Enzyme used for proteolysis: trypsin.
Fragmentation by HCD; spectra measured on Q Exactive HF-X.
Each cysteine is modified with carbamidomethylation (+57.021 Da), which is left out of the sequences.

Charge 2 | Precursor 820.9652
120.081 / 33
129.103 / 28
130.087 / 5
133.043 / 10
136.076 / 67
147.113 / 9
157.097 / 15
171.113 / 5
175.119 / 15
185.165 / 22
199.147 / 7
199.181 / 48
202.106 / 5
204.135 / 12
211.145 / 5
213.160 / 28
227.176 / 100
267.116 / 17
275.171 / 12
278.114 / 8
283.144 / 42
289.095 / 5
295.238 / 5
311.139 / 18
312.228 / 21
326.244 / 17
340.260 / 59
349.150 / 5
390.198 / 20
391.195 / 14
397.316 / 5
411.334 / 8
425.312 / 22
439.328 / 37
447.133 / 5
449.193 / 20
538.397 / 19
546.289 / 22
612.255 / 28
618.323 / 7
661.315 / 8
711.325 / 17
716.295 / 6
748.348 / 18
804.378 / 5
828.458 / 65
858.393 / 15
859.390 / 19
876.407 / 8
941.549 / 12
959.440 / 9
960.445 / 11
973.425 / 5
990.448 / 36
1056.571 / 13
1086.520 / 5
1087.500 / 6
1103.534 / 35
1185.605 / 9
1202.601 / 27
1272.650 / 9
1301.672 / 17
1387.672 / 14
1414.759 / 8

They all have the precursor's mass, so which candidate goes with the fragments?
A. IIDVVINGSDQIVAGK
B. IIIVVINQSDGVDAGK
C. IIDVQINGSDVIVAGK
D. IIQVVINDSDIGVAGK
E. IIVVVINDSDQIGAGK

Selected: B, IIIVVINQSDGVDAGK.

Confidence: almost certain
Peaks accounted for: 147.113 [y1 +K], 204.135 [y2 +G], 275.171 [y3 +A], 390.198 [y4 +D], 546.289 [y6 +GV], 661.315 [y7 +D], 748.348 [y8 +S], 876.407 [y9 +Q], 990.448 [y10 +N], 1103.534 [y11 +I], 1202.601 [y12 +V], 1301.672 [y13 +V], 1414.759 [y14 +I], 227.176 [b2 +II], 340.260 [b3 +I], 439.328 [b4 +V], 538.397 [b5 +V], 129.103 [y1-H2O], 130.087 [y1-NH3], 858.393 [y9-H2O], 973.425 [y10-NH3], 199.181 [a2], 411.334 [a4], 157.097 [internal-GV], 185.165 [internal-IV-CO], 213.160 [internal-IV], 312.228 [internal-IVV], 326.244 [internal-IIV], 425.312 [internal-IIVV]